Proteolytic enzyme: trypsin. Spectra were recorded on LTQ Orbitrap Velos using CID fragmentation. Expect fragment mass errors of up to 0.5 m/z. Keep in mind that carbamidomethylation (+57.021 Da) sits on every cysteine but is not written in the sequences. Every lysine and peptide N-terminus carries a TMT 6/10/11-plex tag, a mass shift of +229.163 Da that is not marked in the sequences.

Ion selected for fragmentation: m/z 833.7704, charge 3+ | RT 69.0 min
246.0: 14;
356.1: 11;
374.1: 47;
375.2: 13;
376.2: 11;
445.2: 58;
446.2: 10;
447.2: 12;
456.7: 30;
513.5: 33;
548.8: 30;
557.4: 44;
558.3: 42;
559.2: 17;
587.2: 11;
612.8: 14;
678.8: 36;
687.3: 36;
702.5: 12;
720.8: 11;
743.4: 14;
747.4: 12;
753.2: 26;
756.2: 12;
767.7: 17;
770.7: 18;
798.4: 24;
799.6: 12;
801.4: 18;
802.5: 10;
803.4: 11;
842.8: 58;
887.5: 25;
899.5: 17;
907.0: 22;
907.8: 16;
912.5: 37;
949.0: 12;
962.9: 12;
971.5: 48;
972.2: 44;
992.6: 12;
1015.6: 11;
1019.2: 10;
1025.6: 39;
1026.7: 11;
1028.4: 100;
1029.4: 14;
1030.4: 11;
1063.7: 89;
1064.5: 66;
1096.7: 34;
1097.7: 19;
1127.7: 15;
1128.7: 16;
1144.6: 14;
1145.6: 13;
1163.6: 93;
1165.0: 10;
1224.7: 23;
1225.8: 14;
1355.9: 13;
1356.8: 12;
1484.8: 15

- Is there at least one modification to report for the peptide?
  No, there is none to report.

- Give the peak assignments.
  246.0	y2 +AR
374.1	y3 +Q
445.2	y4 +A
558.3	y5 +L
687.3	y6 +E
887.5	y8 +AE
1015.6	y9 +Q
1144.6	y10 +E
702.5	y12(2+) +QM
972.2	y17(2+)
557.4	b3 +LLT
912.5	b6 +PEE
1025.6	b7 +I
513.5	b7(2+)
1096.7	b8 +A
1224.7	b9 +Q
1355.9	b10 +M
678.8	b10(2+)
1484.8	b11 +E
842.8	b13(2+) +QA
907.0	b14(2+) +E
971.5	b15(2+) +E
1028.4	b16(2+) +L
1063.7	b17(2+) +A
1127.7	b18(2+) +Q
356.1	y3-18
1019.2	b16-18(2+)
375.2	y3 M+1
446.2	y4 M+1
559.2	y5 M+1
1026.7	b7 M+1
1097.7	b8 M+1
1225.8	b9 M+1
1356.8	b10 M+1

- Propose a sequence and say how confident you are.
  LLTPEEIAQMEQAEELAQAR 0.99